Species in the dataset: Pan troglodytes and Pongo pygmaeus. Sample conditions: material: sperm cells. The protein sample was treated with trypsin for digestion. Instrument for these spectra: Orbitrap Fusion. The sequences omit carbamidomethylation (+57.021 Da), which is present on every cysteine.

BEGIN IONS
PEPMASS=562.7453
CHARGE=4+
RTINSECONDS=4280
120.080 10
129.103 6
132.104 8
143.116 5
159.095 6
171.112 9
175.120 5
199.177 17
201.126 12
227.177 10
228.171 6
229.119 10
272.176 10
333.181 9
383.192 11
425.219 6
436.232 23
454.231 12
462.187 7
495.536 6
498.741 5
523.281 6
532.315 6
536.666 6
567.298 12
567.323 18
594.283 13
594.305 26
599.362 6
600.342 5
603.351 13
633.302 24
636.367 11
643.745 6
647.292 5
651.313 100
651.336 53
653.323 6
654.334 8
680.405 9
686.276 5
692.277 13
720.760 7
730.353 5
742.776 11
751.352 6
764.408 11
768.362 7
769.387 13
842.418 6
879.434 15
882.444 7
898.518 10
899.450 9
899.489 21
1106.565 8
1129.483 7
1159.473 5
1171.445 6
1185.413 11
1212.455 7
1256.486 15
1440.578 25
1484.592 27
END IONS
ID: TPDGTENGDFLALDLGGTNFR and a potassium ion in place of a proton (+37.956 Da), position not fixed by the fragments
Match probability: 40%
Close rivals: none found
Peaks accounted for:
  120.080 immonium F
  171.112 a2
  175.120 y1
  436.232 y3
  523.281 y10-H2O²⁺
  594.305 y5
  764.408 y7
  879.434 y8
  1256.486 b12
  1484.592 b14